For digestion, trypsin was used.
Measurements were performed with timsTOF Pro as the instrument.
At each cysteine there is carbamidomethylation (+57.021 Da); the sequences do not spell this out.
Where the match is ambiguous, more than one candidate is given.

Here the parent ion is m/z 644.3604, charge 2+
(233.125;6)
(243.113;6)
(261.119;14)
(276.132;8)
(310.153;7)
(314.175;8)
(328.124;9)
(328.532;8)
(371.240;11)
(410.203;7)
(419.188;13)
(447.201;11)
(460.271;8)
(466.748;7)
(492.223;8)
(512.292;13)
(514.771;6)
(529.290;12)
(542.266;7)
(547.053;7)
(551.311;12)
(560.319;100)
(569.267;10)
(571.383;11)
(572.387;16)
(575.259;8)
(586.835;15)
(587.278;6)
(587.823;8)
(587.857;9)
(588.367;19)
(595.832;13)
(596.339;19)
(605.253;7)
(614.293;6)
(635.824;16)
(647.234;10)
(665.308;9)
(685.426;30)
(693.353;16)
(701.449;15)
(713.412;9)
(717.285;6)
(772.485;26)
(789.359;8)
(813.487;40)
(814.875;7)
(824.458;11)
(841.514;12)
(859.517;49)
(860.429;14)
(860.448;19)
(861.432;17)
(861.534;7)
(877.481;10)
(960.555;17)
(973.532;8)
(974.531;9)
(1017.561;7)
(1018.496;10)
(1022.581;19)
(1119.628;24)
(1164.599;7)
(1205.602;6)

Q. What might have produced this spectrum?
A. PAPYSAIKEAIK
Match confidence: 0.99
Not ruled out: none

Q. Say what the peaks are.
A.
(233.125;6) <?>
(243.113;6) <?>
(261.119;14) <?>
(276.132;8) <?>
(310.153;7) <?>
(314.175;8) <?>
(328.124;9) <?>
(328.532;8) <?>
(371.240;11) <?>
(410.203;7) <?>
(419.188;13) <int(APYS)>
(447.201;11) <?>
(460.271;8) <y4>
(466.748;7) <?>
(492.223;8) <?>
(512.292;13) <?>
(514.771;6) <b10^2>
(529.290;12) <?>
(542.266;7) <?>
(547.053;7) <?>
(551.311;12) <y10-H2O^2>
(560.319;100) <y10^2>
(569.267;10) <b6-H2O>
(571.383;11) <?>
(572.387;16) <?>
(575.259;8) <?>
(586.835;15) <y11-H2O^2>
(587.278;6) <b6>
(587.823;8) <?>
(587.857;9) <?>
(588.367;19) <y5>
(595.832;13) <y11^2>
(596.339;19) <y11^2 13C>
(605.253;7) <?>
(614.293;6) <?>
(635.824;16) <?>
(647.234;10) <?>
(665.308;9) <?>
(685.426;30) <?>
(693.353;16) <?>
(701.449;15) <y6>
(713.412;9) <?>
(717.285;6) <?>
(772.485;26) <y7>
(789.359;8) <?>
(813.487;40) <?>
(814.875;7) <?>
(824.458;11) <?>
(841.514;12) <y8-H2O>
(859.517;49) <y8>
(860.429;14) <?>
(860.448;19) <?>
(861.432;17) <?>
(861.534;7) <?>
(877.481;10) <?>
(960.555;17) <?>
(973.532;8) <?>
(974.531;9) <?>
(1017.561;7) <?>
(1018.496;10) <?>
(1022.581;19) <y9>
(1119.628;24) <y10>
(1164.599;7) <?>
(1205.602;6) <?>

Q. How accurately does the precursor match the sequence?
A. By calculation the m/z is 644.3690, which means an error of -13.3 ppm.

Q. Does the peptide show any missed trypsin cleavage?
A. After K8; 1 in total.

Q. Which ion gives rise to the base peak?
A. What appears at m/z 560.319 is y10^2, namely the last 10 residues (PYSAIKEAIK), charge 2+.